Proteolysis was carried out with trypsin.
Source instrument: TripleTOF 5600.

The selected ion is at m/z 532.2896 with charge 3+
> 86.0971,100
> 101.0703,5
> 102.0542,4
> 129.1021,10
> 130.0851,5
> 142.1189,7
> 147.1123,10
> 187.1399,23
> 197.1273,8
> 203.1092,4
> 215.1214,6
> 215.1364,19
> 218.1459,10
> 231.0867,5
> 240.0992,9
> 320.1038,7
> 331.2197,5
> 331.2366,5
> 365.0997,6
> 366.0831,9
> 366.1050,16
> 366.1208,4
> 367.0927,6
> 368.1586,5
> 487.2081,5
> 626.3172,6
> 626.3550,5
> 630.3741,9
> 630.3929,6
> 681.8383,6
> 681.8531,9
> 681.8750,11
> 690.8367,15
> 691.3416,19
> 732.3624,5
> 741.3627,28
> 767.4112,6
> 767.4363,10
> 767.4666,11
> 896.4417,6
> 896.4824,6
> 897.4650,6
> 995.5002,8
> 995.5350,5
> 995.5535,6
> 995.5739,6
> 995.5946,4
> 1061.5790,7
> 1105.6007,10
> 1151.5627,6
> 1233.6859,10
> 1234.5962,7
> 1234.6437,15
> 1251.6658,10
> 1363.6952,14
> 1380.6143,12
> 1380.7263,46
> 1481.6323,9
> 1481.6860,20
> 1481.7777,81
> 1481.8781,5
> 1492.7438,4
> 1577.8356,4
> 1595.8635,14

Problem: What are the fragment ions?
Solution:
mz,ion
147.1123,y1
218.1459,y2
331.2366,y3
630.3741,y6
767.4363,y7
896.4824,y8
995.5535,y9
1251.6658,y11
626.3550,y11(2+)
1380.7263,y12
690.8367,y12(2+)
1481.7777,y13
741.3627,y13(2+)
215.1364,b2
129.1021,y1-H2O
130.0851,y1-NH3
1105.6007,y10-H2O
1233.6859,y11-H2O
1234.6437,y11-NH3
1363.6952,y12-NH3
681.8531,y12-H2O(2+)
732.3624,y13-H2O(2+)
197.1273,b2-H2O
187.1399,a2
487.2081,internal-TEQQ
86.0971,L/I immonium
101.0703,Q immonium
102.0542,E immonium
691.3416,y12(2+) 13C

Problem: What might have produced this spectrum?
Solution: ITEQQVEHVAELAK - confident

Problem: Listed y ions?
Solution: y1, y2, y3, y6, y7, y8, y9, y11, y12 and y13.

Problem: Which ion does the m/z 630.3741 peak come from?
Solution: At m/z 630.3741: y6, corresponding to the last 6 residues (VAELAK), charge 1+.

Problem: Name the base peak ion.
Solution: m/z 86.0971 is identified as L/I immonium, representing the immonium ion of leucine or isoleucine.

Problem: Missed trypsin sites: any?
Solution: No missed cleavages.